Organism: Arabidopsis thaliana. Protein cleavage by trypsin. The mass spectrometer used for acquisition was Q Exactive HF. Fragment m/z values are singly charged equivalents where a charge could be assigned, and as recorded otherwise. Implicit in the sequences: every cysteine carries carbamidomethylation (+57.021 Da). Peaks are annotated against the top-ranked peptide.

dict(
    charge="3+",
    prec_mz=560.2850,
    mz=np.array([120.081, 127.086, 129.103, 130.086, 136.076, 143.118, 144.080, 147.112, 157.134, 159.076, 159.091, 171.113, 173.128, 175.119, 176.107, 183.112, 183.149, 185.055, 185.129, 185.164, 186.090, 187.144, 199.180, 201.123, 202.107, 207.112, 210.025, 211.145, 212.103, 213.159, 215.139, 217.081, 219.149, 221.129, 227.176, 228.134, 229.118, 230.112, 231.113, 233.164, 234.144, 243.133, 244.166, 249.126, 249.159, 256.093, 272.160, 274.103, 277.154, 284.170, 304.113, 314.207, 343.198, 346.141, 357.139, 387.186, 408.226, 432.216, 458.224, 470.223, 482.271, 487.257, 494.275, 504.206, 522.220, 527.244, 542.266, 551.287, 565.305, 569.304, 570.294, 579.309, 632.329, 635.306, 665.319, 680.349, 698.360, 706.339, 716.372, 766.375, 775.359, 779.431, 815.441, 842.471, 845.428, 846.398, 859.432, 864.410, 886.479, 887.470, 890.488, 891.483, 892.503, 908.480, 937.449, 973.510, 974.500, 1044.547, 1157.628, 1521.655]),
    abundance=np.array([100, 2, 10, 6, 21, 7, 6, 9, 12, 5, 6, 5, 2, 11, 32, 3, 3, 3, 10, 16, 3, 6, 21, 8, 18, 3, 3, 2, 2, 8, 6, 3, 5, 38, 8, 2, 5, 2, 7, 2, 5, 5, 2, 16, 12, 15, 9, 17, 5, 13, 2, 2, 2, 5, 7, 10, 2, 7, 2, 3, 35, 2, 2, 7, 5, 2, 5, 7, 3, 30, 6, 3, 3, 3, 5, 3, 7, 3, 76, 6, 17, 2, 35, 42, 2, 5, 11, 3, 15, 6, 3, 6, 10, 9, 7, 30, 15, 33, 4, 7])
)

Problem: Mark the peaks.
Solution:
147.11	y1
284.17	y2
482.27	y4
569.30	y5
716.37	y6
815.44	y7
408.23	y7++
886.48	y8
973.51	y9
487.26	y9++
1044.55	y10
1157.63	y11
249.13	b2
522.22	b5
635.31	b6
706.34	b7
864.41	b9
129.10	y1-H2O
130.09	y1-NH3
551.29	y5-H2O
698.36	y6-H2O
231.11	b2-H2O
346.14	b3-H2O
504.21	b5-H2O
775.36	b8-H2O
846.40	b9-H2O
221.13	a2
143.12	internal AV-CO
157.13	internal AL-CO
159.08	internal SA
171.11	internal AV
185.13	internal AL
212.10	internal ASA-H2O
217.08	internal TD
230.11	internal ASA
256.09	internal DSA-H2O
272.16	internal SAL
274.10	internal DSA
304.11	internal TDS
343.20	internal SALA
387.19	internal DSAL
120.08	F immonium

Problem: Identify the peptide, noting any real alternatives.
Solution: FTDSALASAVFSPTHK
Probability correct: 0.99

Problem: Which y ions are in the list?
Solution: y1, y2, y4, y5, y6, y7, y8, y9, y10 and y11.